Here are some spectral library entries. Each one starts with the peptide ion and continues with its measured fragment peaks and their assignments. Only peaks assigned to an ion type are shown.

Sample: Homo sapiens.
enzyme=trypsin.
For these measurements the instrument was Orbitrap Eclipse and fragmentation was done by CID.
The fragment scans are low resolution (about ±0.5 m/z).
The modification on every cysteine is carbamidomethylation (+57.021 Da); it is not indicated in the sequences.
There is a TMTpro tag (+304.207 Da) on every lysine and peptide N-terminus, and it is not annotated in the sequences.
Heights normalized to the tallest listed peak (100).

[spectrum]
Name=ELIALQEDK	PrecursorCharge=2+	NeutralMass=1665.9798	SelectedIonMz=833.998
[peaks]
451.33 : 100 "y(1)"
660.44 : 57 "b(3)"
731.46 : 69 "b(4)"
936.56 : 49 "y(5)"
1007.60 : 58 "y(6)"
1120.51 : 35 "y(7)"
1216.65 : 47 "b(8)"
Assignment confidence: 98%